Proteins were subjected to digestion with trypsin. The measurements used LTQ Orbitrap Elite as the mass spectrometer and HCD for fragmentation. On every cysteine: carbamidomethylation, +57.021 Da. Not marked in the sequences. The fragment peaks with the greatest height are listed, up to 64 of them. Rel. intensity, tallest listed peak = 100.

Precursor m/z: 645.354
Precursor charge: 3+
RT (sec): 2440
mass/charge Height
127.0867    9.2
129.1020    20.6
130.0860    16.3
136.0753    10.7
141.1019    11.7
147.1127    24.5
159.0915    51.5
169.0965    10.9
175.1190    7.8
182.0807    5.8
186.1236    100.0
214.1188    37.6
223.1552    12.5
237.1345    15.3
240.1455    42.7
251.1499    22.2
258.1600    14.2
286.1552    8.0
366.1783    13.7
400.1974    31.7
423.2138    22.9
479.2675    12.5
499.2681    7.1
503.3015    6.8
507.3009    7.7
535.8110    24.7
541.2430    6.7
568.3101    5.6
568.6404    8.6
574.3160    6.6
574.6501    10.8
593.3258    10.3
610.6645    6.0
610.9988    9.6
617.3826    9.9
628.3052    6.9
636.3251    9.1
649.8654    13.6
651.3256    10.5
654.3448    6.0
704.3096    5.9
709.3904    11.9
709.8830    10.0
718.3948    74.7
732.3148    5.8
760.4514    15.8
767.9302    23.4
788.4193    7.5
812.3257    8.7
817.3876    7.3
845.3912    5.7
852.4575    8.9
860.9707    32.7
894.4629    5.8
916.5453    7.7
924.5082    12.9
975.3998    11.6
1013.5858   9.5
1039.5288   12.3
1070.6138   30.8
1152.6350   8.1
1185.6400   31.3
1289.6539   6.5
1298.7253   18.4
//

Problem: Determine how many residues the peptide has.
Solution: The peptide has 17 residues.

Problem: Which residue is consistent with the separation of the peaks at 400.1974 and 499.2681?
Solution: The residue mass of valine (V) is 99.0684, which matches the gap of 99.0707.

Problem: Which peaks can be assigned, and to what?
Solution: y1 = 147.1127 | y4 = 503.3015 | y6 = 760.4514 | y8 = 916.5453 | y9 = 1013.5858 | y9(2+) = 507.3009 | y10 = 1070.6138 | y10(2+) = 535.8110 | y11 = 1185.6400 | y11(2+) = 593.3258 | y12 = 1298.7253 | y12(2+) = 649.8654 | y13(2+) = 718.3948 | y14(2+) = 767.9302 | y15(2+) = 860.9707 | y15(3+) = 574.3160 | b2 = 214.1188 | b3 = 400.1974 | b4 = 499.2681 | b5 = 636.3251 | y1-H2O = 129.1020 | y1-NH3 = 130.0860 | y13-H2O(2+) = 709.3904 | y13-NH3(2+) = 709.8830 | y15-NH3(2+) = 852.4575 | a2 = 186.1236 | HL-CO internal = 223.1552 | VH internal = 237.1345 | HL internal = 251.1499 | VW-CO internal = 258.1600 | VW internal = 286.1552 | HLD internal = 366.1783 | WVH internal = 423.2138 | immonium W = 159.0915 | y15(3+) 13C = 574.6501

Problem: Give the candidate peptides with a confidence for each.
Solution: NVWVHLDGPGVTRPMKK
Estimated confidence: 0.99